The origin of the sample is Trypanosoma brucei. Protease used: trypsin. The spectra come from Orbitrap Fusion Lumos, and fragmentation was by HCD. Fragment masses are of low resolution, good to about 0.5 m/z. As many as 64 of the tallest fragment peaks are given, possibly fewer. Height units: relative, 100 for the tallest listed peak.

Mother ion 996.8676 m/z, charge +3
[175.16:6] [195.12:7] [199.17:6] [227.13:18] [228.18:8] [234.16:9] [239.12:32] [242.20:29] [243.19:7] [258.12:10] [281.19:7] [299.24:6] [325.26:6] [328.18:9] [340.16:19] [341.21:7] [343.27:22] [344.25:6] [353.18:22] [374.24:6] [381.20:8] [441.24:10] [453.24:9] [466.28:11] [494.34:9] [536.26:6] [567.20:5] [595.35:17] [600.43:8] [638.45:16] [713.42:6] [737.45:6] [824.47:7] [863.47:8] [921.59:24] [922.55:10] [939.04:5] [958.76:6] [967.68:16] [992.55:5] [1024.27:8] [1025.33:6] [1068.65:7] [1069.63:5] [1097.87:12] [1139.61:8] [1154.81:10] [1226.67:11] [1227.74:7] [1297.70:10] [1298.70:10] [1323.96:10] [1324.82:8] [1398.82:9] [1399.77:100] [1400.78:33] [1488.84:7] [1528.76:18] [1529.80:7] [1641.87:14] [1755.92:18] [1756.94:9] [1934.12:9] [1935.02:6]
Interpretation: LKTPEIIFLGPDEHTAGTFPSVGSLFSK
Match probability: 99%
Modified residues: none
Precursor mass error: +5.5 ppm
Share of listed intensity explained: 33%
From protein: NAD-specific glutamate dehydrogenase (Tb09.160.4310, Q38EX6)
Position in protein: 561-588
Species: Trypanosoma brucei
Order not fixed by the main ion series: L1-K2, P4-I7, P11-H14, G17-T18, G23-S24, S27-K28
Ions assigned: 234.16 [y2+], 242.20 [b2+], 325.26 [b3-H2O+], 343.27 [b3+], 381.20 [y3+], 494.34 [y4+], 638.45 [y6+], 737.45 [y7+], 824.47 [y8+], 921.59 [y9+], 922.55 [y9+ iso1], 939.04 [y18++], 967.68 [y19++], 1024.27 [y20++], 1068.65 [y10+], 1069.63 [y10+ iso1], 1097.87 [y21++], 1226.67 [y12+], 1227.74 [y12+ iso1], 1297.70 [y13+], 1298.70 [y13+ iso1], 1323.96 [y25++], 1398.82 [y14+]